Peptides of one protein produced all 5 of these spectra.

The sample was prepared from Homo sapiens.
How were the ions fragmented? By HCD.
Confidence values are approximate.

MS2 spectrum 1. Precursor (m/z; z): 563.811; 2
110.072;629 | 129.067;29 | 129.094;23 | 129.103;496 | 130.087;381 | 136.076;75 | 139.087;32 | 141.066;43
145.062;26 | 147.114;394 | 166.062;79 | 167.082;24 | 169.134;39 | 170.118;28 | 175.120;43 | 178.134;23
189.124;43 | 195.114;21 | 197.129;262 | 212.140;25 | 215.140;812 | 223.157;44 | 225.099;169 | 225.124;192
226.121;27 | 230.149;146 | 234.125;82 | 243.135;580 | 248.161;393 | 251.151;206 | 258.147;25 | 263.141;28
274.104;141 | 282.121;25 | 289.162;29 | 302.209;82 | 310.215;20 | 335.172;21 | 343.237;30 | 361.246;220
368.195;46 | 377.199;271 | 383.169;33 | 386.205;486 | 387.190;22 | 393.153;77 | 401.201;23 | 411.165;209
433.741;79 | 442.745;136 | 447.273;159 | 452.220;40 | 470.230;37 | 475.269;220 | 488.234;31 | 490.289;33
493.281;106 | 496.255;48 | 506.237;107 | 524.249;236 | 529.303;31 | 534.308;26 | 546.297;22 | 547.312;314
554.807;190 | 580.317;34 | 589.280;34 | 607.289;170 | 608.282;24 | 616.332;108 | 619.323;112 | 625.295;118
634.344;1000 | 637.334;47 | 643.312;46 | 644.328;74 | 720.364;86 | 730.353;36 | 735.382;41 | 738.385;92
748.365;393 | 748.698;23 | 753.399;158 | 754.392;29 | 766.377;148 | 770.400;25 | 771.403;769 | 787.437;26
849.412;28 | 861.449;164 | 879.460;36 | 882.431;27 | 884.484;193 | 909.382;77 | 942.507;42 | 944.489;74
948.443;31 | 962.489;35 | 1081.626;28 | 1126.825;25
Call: ELIHSGELTK
How sure: very strong
Other candidates: none close
Peak annotations: 110.072 = imm(H), 129.103 = y1-H2O+, 130.087 = y1-NH3+, 145.062 = int(SG), 147.114 = y1+, 215.140 = a2+, 223.157 = int(IH-CO), 225.099 = int(HS), 225.124 = b2-H2O+, 230.149 = y2-H2O+, 243.135 = b2+, 248.161 = y2+, 251.151 = int(IH), 274.104 = int(SGE), 282.121 = int(HSG), 343.237 = y3-H2O+, 361.246 = y3+, 377.199 = y7-H2O++, 386.205 = y7++, 387.190 = int(SGEL), 411.165 = int(HSGE), 433.741 = y8-H2O++, 442.745 = y8++, 475.269 = b4-H2O+, 490.289 = y4+, 493.281 = b4+, 529.303 = y5-H2O+, 547.312 = y5+, 554.807 = prec-H2O++, 580.317 = b5+, 616.332 = y6-H2O+, 619.323 = b6-H2O+, 634.344 = y6+, 637.334 = b6+, 738.385 = a7+, 748.365 = b7-H2O+, 753.399 = y7-H2O+, 766.377 = b7+, 771.403 = y7+, 861.449 = b8-H2O+, 879.460 = b8+, 884.484 = y8+, 962.489 = b9-H2O+

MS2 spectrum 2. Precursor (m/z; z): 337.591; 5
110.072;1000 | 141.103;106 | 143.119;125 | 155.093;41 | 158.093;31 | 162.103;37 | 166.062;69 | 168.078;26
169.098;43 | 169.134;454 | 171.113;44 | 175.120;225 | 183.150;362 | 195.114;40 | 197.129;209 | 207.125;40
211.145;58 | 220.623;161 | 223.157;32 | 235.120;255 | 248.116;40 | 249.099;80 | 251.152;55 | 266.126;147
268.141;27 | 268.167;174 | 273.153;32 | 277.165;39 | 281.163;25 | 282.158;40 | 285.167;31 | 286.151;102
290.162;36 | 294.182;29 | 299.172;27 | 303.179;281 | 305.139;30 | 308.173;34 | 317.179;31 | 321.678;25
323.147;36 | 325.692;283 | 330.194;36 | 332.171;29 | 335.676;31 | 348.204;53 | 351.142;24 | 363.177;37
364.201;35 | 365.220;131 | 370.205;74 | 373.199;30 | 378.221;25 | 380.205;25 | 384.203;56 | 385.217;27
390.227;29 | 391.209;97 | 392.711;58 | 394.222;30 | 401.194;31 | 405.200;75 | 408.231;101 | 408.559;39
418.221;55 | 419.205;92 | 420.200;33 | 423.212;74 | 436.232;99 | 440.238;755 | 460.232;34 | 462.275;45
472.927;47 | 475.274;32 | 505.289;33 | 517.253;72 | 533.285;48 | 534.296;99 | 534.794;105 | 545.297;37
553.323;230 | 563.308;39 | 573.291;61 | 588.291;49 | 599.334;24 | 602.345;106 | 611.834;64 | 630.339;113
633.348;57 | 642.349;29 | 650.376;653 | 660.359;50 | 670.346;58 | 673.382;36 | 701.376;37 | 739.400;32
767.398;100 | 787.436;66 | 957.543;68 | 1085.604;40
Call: PVAPPHQGLHPIHQR
How sure: very strong
Other candidates: none close
Peak annotations: 110.072 = imm(H), 141.103 = int(AP-CO), 143.119 = int(VA-CO), 158.093 = y1-NH3+, 169.098 = int(AP), 169.134 = a2+, 171.113 = int(VA), 175.120 = y1+, 183.150 = int(PI-CO), 195.114 = int(PP), 197.129 = b2+, 207.125 = int(PH-CO), 211.145 = int(PI), 220.623 = y3++, 223.157 = int(LH-CO), 235.120 = int(PH), 251.152 = int(LH), 266.126 = int(HQ), 268.167 = b3+, 277.165 = y4++, 285.167 = y2-H2O+, 286.151 = y2-NH3+, 299.172 = int(QGL), 303.179 = y2+, 308.173 = int(GLH), 317.179 = y5-NH3++, 323.147 = int(HQG), 325.692 = y5++, 332.171 = int(PPH), 348.204 = int(LHP), 363.177 = int(PHQ), 364.201 = b7++, 365.220 = b4+, 392.711 = b8++, 394.222 = y6++, 420.200 = int(PHQG), 423.212 = y3-NH3+, 436.232 = int(HQGL), 440.238 = y3+, 460.232 = int(PPHQ), 462.275 = b5+, 472.927 = y12+++, 517.253 = int(PPHQG), 533.285 = int(PHQGL), 534.794 = y9-NH3++, 553.323 = y4+, 599.334 = b6+, 611.834 = y10++, 630.339 = int(PPHQGL), 633.348 = y5-NH3+, 650.376 = y5+, 660.359 = y11++, 670.346 = int(PHQGLH), 787.436 = y6+, 957.543 = y8+, 1085.604 = y9+

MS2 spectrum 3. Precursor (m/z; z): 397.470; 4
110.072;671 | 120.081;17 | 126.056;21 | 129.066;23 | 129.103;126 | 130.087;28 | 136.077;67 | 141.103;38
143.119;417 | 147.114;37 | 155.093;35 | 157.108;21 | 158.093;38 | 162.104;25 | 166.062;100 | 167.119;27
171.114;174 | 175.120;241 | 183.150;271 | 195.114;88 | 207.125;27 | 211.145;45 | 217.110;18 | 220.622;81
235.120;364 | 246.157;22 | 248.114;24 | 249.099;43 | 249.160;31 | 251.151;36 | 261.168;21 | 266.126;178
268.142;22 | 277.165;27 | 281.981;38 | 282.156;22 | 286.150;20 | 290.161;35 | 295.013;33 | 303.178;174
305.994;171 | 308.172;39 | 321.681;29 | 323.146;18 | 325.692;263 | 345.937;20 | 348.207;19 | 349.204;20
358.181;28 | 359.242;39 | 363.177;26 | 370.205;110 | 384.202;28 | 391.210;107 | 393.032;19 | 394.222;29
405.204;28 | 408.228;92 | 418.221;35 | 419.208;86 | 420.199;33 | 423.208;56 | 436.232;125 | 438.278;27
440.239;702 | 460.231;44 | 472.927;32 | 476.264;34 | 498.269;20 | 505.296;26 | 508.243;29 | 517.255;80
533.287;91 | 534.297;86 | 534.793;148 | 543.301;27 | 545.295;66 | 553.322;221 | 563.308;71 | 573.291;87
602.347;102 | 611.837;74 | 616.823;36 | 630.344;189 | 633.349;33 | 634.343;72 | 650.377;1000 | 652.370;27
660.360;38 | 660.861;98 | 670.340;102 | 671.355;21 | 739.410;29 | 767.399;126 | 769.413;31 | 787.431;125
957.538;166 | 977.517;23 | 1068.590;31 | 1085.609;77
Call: VAPPHQGLHPIHQR
How sure: strong
Other candidates: none close
Peak annotations: 110.072 = imm(H), 143.119 = a2+, 157.108 = y1-H2O+, 158.093 = y1-NH3+, 167.119 = int(PP-CO), 171.114 = b2+, 175.120 = y1+, 183.150 = int(PI-CO), 195.114 = int(PP), 207.125 = int(PH-CO), 211.145 = int(PI), 220.622 = y3++, 235.120 = int(PH), 251.151 = int(LH), 266.126 = int(HQ), 277.165 = y4++, 286.150 = y2-NH3+, 303.178 = y2+, 308.172 = int(GLH), 323.146 = int(HQG), 325.692 = y5++, 348.207 = int(LHP), 363.177 = int(PHQ), 394.222 = y6++, 408.228 = y10+++, 420.199 = int(PHQG), 423.208 = y3-NH3+, 436.232 = int(HQGL), 440.239 = y3+, 460.231 = int(PPHQ), 472.927 = y12+++, 476.264 = int(PIHQ), 517.255 = int(PPHQG), 533.287 = int(PHQGL), 534.793 = y9-NH3++, 543.301 = y9++, 553.322 = y4+, 602.347 = a6+, 611.837 = y10++, 630.344 = b6+, 633.349 = y5-NH3+, 634.343 = b12-NH3++, 650.377 = y5+, 660.360 = y11++, 670.340 = b7-NH3+, 787.431 = y6+, 957.538 = y8+, 1085.609 = y9+

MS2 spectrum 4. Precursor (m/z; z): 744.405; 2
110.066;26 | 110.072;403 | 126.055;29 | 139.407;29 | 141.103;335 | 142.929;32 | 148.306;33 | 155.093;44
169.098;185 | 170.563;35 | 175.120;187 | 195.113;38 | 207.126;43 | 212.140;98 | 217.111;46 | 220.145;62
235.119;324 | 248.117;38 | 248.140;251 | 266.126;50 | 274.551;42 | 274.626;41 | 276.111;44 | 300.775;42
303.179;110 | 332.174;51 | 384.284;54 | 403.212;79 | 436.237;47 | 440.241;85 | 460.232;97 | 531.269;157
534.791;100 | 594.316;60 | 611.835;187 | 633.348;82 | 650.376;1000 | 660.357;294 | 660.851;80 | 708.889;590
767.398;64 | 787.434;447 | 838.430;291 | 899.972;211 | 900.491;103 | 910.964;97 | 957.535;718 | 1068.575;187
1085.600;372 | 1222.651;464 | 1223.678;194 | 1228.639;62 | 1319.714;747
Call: APPHQGLHPIHQR
How sure: very strong
Other candidates: none close
Peak annotations: 110.072 = imm(H), 141.103 = a2+, 169.098 = b2+, 175.120 = y1+, 195.113 = int(PP), 207.126 = int(PH-CO), 235.119 = int(PH), 248.140 = b3-H2O+, 266.126 = int(HQ), 303.179 = y2+, 332.174 = int(PPH), 403.212 = b4+, 440.241 = y3+, 460.232 = int(PPHQ), 531.269 = b5+, 534.791 = y9-NH3++, 611.835 = y10++, 633.348 = y5-NH3+, 650.376 = y5+, 660.357 = y11++, 708.889 = y12++, 787.434 = y6+, 838.430 = b8+, 957.535 = y8+, 1068.575 = y9-NH3+, 1085.600 = y9+, 1222.651 = y10+, 1319.714 = y11+

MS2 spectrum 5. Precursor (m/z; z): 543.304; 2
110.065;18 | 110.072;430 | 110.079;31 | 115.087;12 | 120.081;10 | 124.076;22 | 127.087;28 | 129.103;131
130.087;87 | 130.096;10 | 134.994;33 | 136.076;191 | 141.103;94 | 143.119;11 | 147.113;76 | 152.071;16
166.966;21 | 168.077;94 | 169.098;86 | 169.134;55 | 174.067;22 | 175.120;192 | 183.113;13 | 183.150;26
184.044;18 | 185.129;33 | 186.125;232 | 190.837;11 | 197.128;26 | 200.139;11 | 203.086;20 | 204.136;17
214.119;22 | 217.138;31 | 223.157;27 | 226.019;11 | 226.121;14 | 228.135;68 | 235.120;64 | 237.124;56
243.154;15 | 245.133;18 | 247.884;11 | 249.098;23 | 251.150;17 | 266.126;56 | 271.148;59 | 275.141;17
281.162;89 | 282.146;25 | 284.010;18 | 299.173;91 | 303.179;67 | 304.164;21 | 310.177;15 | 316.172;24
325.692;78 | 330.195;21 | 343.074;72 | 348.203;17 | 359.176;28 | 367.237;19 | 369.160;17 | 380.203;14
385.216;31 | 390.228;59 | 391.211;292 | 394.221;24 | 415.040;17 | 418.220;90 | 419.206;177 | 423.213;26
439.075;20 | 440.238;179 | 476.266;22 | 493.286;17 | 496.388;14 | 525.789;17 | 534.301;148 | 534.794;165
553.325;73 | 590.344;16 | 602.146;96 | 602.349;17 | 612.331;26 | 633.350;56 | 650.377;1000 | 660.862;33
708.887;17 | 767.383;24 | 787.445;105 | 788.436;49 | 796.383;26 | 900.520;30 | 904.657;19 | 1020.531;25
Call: QGLHPIHQR
How sure: very strong
Other candidates: none close
Peak annotations: 110.072 = imm(H), 168.077 = b2-H2O+, 175.120 = y1+, 223.157 = int(LH-CO), 235.120 = int(HP), 251.150 = int(LH), 266.126 = int(HQ), 281.162 = b3-H2O+, 282.146 = b3-NH3+, 299.173 = b3+, 303.179 = y2+, 325.692 = y5++, 348.203 = int(LHP), 394.221 = y6++, 418.220 = b4-H2O+, 419.206 = b4-NH3+, 423.213 = y3-NH3+, 440.238 = y3+, 476.266 = int(PIHQ), 534.301 = prec-H2O++, 534.794 = prec-NH3++, 553.325 = y4+, 633.350 = y5-NH3+, 650.377 = y5+, 900.520 = y7+

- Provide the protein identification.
  Spermatogenesis-associated protein 13 (SPATA13, Q96N96).

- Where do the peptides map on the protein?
  ELIHSGELTK (455-464), PVAPPHQGLHPIHQR (600-614), VAPPHQGLHPIHQR (601-614), APPHQGLHPIHQR (602-614), QGLHPIHQR (606-614).

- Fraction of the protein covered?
  The peptides include 25 of the 652 residues of the protein (4%).